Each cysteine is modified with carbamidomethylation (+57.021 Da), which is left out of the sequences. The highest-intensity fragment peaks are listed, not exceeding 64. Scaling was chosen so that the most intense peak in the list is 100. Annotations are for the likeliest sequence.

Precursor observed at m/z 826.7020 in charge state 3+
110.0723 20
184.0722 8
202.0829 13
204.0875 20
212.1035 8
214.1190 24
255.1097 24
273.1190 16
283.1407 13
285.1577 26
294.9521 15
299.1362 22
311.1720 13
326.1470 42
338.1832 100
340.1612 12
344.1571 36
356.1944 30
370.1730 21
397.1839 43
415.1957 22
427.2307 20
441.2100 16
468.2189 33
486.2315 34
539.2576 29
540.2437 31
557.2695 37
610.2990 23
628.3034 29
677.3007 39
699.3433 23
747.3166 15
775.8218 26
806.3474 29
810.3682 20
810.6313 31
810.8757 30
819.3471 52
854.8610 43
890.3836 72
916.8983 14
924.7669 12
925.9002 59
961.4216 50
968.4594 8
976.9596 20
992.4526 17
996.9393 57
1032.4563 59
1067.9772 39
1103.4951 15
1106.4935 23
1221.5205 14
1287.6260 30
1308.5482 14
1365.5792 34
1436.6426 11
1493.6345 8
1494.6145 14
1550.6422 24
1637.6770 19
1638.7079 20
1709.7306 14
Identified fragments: y2 +YR = 338.1832, y4 +SD = 540.2437, y5 +H = 677.3007, y6 +E = 806.3474, y8 +SV = 992.4526, y9 +N = 1106.4935, y10 +D = 1221.5205, y11 +S = 1308.5482, y12 +G = 1365.5792, y14 +GA = 1493.6345, y14^2+ = 747.3166, y15 +G = 1550.6422, y15^2+ = 775.8218, y16 +S = 1637.6770, y16^2+ = 819.3471, y17^2+ +A = 854.8610, y18^2+ +A = 890.3836, y19^2+ +A = 925.9002, y20^2+ +A = 961.4216, y21^2+ +A = 996.9393, y22^2+ +A = 1032.4563, y23^2+ +A = 1067.9772, y24^2+ +A = 1103.4951, b3 +GGS = 202.0829, b4 +A = 273.1190, b5 +A = 344.1571, b6 +A = 415.1957, b7 +A = 486.2315, b8 +A = 557.2695, b9 +A = 628.3034, b10 +A = 699.3433, y19-H2O^2+ = 916.8983, b3-H2O = 184.0722, b4-H2O = 255.1097, b5-H2O = 326.1470, b6-H2O = 397.1839, b7-H2O = 468.2189, b8-H2O = 539.2576, b9-H2O = 610.2990, int. AAA = 214.1190, int. AAAA = 285.1577, H immonium = 110.0723
Peptide matches: {"GGSAAAAAAAAASGGAGSDNSVEHSDYR": "confident"}
PTMs: none
Elemental formula: C98H152N34O42
Calculated mass: 2477.0803 Da
Mass error: +1.5 ppm
Share of listed intensity explained: 77%
Bonds covered: 21 of 27
From protein: Pre-B-cell leukemia transcription factor 1 (PBX1, P40424)
Position in protein: 124-151
Protein's organism: Homo sapiens
Neutral mass: 2477.084 Da

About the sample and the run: In terms of species, the sample is from Homo sapiens. How were the ions fragmented? By HCD.